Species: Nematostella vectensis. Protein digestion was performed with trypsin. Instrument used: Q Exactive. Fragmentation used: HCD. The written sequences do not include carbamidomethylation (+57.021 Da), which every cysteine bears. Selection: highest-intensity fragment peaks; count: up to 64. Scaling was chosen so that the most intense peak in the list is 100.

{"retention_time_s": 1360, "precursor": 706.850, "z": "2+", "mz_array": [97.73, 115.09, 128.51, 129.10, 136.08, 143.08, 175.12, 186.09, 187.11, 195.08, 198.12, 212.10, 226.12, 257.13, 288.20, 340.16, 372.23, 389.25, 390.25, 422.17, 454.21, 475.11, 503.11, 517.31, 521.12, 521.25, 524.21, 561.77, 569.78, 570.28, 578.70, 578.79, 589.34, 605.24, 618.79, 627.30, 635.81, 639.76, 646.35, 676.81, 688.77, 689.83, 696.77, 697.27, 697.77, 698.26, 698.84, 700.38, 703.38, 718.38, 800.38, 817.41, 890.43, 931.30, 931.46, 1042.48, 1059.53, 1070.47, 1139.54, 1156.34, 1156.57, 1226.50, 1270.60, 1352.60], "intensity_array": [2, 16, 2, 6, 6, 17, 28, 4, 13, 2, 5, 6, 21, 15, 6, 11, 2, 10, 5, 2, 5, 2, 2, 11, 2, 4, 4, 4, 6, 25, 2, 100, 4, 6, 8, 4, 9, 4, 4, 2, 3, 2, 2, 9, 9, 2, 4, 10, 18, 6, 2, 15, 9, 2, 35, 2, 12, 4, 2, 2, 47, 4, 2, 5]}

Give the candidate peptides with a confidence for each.
AANPQNNGEQTLR
Estimated confidence: near certain

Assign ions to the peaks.
| m/z | ion |
|---|---|
| 175.12 | y1 |
| 288.20 | y2 |
| 389.25 | y3 |
| 517.31 | y4 |
| 646.35 | y5 |
| 703.38 | y6 |
| 817.41 | y7 |
| 931.46 | y8 |
| 1059.53 | y9 |
| 1156.57 | y10 |
| 578.79 | y10++ |
| 635.81 | y11++ |
| 143.08 | b2 |
| 257.13 | b3 |
| 521.25 | y9-H2O++ |
| 1139.54 | y10-NH3 |
| 569.78 | y10-H2O++ |
| 570.28 | y10-NH3++ |
| 627.30 | y11-NH3++ |
| 115.09 | a2 |
| 186.09 | int(AN) |
| 198.12 | int(PQ-CO) |
| 212.10 | int(NP) |
| 226.12 | int(PQ) |
| 340.16 | int(NPQ) |
| 454.21 | int(NPQN) |

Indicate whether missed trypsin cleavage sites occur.
There are none.

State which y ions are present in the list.
y1, y2, y3, y4, y5, y6, y7, y8, y9, y10 and y11.

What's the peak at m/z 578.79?
m/z 578.79: y10++, the last 10 residues (PQNNGEQTLR), charge 2+.